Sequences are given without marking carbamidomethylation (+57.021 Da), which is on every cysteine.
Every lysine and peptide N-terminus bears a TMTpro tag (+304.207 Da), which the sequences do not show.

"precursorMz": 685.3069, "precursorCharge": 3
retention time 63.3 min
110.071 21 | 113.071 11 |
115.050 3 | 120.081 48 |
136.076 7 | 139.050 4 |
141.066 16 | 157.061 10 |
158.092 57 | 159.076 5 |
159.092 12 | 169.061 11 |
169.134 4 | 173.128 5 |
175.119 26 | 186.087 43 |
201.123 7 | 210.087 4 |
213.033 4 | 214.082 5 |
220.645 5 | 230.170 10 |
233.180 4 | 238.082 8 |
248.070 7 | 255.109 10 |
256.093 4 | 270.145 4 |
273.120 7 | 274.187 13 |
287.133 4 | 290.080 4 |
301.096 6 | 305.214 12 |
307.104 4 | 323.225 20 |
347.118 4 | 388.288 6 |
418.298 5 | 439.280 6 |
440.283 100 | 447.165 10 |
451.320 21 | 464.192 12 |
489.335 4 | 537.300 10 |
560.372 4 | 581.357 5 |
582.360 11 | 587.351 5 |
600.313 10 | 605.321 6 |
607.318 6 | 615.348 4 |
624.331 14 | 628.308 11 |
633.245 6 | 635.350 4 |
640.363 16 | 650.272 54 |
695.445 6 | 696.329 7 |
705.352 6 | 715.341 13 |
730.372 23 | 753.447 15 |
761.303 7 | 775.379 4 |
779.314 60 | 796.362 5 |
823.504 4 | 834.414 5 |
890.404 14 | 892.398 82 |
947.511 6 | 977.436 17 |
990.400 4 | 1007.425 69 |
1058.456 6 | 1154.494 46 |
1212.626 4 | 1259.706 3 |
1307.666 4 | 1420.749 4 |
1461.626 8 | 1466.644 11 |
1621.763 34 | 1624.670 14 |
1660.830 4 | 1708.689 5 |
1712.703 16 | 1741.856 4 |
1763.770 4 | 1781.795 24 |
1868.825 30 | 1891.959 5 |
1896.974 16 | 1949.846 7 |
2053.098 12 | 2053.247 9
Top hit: NASCYFDIEWCER
Certainty: secure
PTMs: only the fixed ones; Formula: C83[13C]7H129N21[15N]2O28S2; Bonds covered: 7 of 12; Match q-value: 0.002; Precursor neutral mass: 2052.899 Da; Residues the ladder does not order: N1-Y5, C11-E12
Peaks accounted for: {"y1": 175.119, "y3": 464.192, "y4": 650.272, "y5": 779.314, "y6": 892.398, "y7": 1007.425, "y8": 1154.494, "y1-NH3": 158.092, "y2-NH3": 287.133, "y3-NH3": 447.165, "y4-NH3": 633.245, "y5-H2O": 761.303, "y7-NH3": 990.400, "F immonium": 120.081, "Y immonium": 136.076, "W immonium": 159.092, "whole tag": 305.214}

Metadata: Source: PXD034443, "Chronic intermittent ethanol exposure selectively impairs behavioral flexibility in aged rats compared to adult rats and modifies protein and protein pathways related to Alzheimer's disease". The sample was prepared from Rattus norvegicus. Recorded for this sample: material: hippocampus; time: young adult (8 weeks old at start); tmt mix: ethanol gavage and water gavage rats; fraction: 23. The protein sample was treated with trypsin for digestion. Instrument: Q Exactive HF.